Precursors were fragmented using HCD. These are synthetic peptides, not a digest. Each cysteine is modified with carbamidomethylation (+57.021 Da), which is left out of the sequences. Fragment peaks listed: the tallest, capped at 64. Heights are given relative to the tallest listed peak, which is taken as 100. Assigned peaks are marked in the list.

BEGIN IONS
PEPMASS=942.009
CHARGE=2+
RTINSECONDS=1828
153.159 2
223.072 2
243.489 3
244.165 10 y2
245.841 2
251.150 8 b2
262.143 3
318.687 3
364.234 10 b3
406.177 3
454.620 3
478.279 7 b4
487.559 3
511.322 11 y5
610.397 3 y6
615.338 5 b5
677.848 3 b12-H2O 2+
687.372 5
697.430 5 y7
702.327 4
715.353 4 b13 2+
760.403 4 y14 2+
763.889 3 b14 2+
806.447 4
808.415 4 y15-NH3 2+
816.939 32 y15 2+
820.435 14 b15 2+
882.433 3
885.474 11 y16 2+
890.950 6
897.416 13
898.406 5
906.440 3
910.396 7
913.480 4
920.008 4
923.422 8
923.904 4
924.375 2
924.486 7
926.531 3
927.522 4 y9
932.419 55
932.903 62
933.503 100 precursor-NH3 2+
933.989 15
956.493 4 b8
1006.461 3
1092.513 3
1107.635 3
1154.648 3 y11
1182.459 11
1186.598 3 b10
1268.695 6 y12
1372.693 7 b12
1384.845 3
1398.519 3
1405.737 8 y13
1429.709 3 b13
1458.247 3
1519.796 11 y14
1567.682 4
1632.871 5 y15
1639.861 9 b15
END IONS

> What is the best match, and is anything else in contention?
LHINHNNLTESVGPLPK (99%)

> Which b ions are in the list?
b2, b3, b4, b5, b8, b10, b12, b13, b14 and b15.

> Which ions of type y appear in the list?
y2, y5, y6, y7, y9, y11, y12, y13, y14, y15 and y16.